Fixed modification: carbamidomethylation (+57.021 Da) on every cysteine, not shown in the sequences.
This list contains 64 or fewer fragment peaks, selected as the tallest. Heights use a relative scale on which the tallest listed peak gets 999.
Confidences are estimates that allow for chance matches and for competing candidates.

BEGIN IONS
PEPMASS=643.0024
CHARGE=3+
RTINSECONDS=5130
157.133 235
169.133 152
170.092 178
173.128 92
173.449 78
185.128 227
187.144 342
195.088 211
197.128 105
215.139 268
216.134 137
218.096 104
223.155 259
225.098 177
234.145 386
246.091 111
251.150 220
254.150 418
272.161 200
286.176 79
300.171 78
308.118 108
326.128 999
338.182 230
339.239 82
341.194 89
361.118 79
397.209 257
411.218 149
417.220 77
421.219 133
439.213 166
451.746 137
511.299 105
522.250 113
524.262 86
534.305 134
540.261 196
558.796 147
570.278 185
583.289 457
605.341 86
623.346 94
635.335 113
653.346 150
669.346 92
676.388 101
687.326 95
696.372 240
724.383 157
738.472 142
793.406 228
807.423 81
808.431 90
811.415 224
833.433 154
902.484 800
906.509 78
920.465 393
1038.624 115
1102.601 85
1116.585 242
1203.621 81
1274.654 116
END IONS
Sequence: MGHITLASPVSHIWYSK
Confidence: 0.99
Other possibilities: none in contention
Monoisotopic mass: 1925.9822 Da; Intensity explained: 74%; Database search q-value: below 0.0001; Species: Fusobacterium nucleatum
Explained peaks: int(LA-CO) at 157.13, int(PV-CO) at 169.13, int(LA) at 185.13, int(IT-CO) at 187.14, int(GH) at 195.09, int(PV) at 197.13, int(IT) at 215.14, y2-H2O at 216.13, int(HI-CO) at 223.16, int(SH) at 225.10, y2 at 234.15, int(HI) at 251.15, int(LAS-H2O) at 254.15, int(LAS) at 272.16, int(TLA) at 286.18, int(IW) at 300.17, b3-H2O at 308.12, b3 at 326.13, int(SHI) at 338.18, y3 at 397.21, a4 at 411.22, y6++ at 417.22, int(PVSH) at 421.22, b4 at 439.21, b5-H2O at 522.25, int(SHIW) at 524.26, int(PVSHI) at 534.31, b5 at 540.26, y9++ at 558.80, y4 at 583.29, b6-H2O at 635.34, b6 at 653.35, y5 at 696.37, b7 at 724.38, b8-H2O at 793.41, b8 at 811.42, y6 at 833.43, y7 at 920.47, y9 at 1116.59, y10 at 1203.62, y11 at 1274.65

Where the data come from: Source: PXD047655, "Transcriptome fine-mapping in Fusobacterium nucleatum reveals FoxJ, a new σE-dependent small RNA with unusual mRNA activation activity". The origin of the sample is Fusobacterium nucleatum subsp. nucleatum ATCC 23726. Enzyme used for proteolysis: trypsin. Spectra were recorded on Orbitrap Fusion using HCD fragmentation.